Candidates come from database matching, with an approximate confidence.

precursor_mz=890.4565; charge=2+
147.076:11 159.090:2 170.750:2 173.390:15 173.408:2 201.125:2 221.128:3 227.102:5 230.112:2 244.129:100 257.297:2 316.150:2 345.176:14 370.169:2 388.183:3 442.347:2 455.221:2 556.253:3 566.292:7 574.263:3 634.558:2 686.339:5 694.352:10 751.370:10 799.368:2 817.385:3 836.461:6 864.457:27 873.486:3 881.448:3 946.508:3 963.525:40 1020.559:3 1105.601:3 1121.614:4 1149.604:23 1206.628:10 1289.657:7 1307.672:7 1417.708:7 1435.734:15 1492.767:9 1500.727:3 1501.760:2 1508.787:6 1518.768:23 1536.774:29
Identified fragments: y1 +Q at 147.076, y2 +P at 244.129, y3 +T at 345.176, y7 at 817.385, b2 +VT at 201.125, b3 +D at 316.150, b5 +LH at 566.292, b6 +Q at 694.352, b7 +G at 751.370, b8 +I at 864.457, b9 +V at 963.525, b10 +W at 1149.604, b11 +G at 1206.628, b12 +T at 1307.672, b13 +Q at 1435.734, b14 +T at 1536.774, y2-17 at 227.102, y4-18 at 455.221, y7-18 at 799.368, b9-17 at 946.508, b12-18 at 1289.657, b13-18 at 1417.708, b14-18 at 1518.768, a8 at 836.461, a10 at 1121.614, a14 at 1508.787, precursor-18^2+ at 881.448, internal-TQ at 230.112, internal-GTQT at 388.183, W immonium at 159.090
Suggested sequence: VTDLHQGIVWGTQTPQ
Estimated probability: 0.99
Modified residues: none
Calculated mass: 1778.8951 Da
Error: +1.9 ppm
Bond coverage: 13 of 15
Measured neutral mass: 1778.898 Da
Residues whose order the peaks leave open: V1-T2, L4-H5

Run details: The sample is from Ferrimicrobium acidiphilum DSM 19497. Conditions of this sample: run type: fraction series; strain: DSM 19497; material: cells; fraction: basic reverse phase fraction 11. The digestion used trypsin. MS2 spectra: HCD, acquired on Orbitrap Fusion.